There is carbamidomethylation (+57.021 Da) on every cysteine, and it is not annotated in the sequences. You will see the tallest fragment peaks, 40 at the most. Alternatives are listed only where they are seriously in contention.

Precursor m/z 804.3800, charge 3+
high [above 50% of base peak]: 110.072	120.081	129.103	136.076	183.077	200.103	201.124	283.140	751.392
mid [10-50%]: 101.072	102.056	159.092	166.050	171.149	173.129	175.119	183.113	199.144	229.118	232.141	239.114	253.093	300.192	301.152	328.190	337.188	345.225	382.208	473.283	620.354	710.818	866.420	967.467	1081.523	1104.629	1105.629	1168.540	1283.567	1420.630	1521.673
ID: AQTVVVEYTHDSNTDMFQIGR
Certainty: 99%
PTMs: none; Precursor error: -1.7 ppm; Matched intensity: 85%; Bonds covered: 14 of 20; Protein: E3 ubiquitin-protein ligase pellino homolog 1 (PELI1, Q96FA3); Taxon: Homo sapiens
Peaks accounted for:
- y1, 175.119
- y2, 232.141
- y3, 345.225
- y4, 473.283
- y5, 620.354
- y6, 751.392
- y7, 866.420
- y8, 967.467
- y10, 1168.540
- y11, 1283.567
- y12, 1420.630
- y12++, 710.818
- y13, 1521.673
- b2, 200.103
- b3, 301.152
- b2-NH3, 183.077
- b3-H2O, 283.140
- b4-H2O, 382.208
- internal VV-CO, 171.149
- internal TV-CO, 173.129
- internal TV-H2O, 183.113
- internal VV, 199.144
- internal TV, 201.124
- internal VE, 229.118
- internal TH, 239.114
- internal HD, 253.093
- internal TVV, 300.192
- internal VVE, 328.190
- immonium Q, 101.072
- immonium E, 102.056
- immonium H, 110.072
- immonium F, 120.081
- immonium Y, 136.076

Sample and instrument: The sample was sourced from Homo sapiens. The sample: material: peripheral blood mononuclear cells; treatment: inflammatory stimulation; extract: nuclear proteins; method: Q Exactive LC-MS/MS. Digested with trypsin. Spectra were acquired by HCD fragmentation.